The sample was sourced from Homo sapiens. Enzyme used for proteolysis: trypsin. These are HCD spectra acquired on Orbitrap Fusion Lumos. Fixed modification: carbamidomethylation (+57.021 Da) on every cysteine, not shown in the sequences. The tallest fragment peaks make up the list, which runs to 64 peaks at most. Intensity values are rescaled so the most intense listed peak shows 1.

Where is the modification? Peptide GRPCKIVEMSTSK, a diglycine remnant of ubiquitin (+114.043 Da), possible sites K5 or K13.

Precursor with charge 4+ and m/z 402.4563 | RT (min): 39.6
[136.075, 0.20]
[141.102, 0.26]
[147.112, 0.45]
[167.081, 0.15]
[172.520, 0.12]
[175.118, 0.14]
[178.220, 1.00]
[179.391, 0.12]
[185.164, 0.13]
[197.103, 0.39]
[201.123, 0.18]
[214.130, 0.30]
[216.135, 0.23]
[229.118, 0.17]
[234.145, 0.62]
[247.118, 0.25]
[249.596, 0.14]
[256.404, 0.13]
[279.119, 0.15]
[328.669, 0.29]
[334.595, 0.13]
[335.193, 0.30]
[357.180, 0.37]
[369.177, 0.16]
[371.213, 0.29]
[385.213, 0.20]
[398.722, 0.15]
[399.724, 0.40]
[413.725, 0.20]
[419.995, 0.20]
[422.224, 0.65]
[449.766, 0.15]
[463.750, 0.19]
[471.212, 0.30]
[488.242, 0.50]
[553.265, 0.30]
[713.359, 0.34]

The residue carrying it is K5: GRPCK[+114.0429]IVEMSTSK. The ions y_1+ at 147.112, y_2+ at 234.145 and y_4+ at 422.224 fit K5 and not K13.

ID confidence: firm, 99%
Fragment assignments: 147.112 -> y_1+ | 234.145 -> y_2+ | 335.193 -> y_3+ | 422.224 -> y_4+ | 553.265 -> y_5+ | 214.130 -> b_2+ | 471.212 -> b_4+ | 713.359 -> b_5+ | 357.180 -> b_5++ | 413.725 -> b_6++ | 216.135 -> y_2-H2O+ | 197.103 -> b_2-NH3+ | 201.123 -> internal-VE-CO | 229.118 -> internal-VE